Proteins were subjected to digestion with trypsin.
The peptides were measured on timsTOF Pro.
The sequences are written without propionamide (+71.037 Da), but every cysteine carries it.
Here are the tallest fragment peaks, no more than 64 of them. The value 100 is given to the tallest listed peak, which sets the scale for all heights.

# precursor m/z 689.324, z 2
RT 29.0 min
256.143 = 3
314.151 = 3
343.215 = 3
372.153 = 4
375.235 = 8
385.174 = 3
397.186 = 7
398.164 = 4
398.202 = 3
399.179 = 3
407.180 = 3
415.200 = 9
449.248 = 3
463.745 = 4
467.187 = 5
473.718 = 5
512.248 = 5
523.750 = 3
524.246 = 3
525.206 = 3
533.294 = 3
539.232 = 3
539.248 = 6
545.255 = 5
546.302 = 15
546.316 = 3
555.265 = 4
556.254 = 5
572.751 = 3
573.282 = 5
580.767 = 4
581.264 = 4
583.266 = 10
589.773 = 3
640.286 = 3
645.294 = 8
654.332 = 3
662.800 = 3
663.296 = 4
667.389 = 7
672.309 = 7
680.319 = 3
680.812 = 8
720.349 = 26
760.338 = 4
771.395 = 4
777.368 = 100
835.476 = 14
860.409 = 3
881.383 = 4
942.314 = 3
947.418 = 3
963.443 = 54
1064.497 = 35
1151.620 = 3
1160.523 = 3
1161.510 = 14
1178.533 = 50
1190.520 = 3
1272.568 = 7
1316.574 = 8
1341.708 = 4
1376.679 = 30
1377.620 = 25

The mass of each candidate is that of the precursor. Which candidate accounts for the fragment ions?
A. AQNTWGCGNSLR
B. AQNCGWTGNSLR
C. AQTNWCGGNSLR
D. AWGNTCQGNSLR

Candidate A.

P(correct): 99%
Peak annotations:
* 777.368 = y7
* 963.443 = y8
* 1178.533 = y10
* 1064.497 = y9
* 720.349 = y6
* 546.302 = y5
* 1161.510 = y10-NH3
* 583.266 = b5-H2O
* 415.200 = b4
* 680.812 = precursor-NH3^2+
* 645.294 = y11-NH3^2+
* 375.235 = y3
* 397.186 = b4-H2O
* 473.718 = y8-NH3^2+
* 581.264 = y10-NH3^2+
* 760.338 = y7-NH3
* 580.767 = y10-H2O^2+
* 398.164 = b4-NH3
* 524.246 = y9-NH3^2+
* 1160.523 = y10-H2O
* 314.151 = b3
* 680.319 = precursor-H2O^2+
* 640.286 = b6-H2O
* 523.750 = y9-H2O^2+
* 589.773 = y10^2+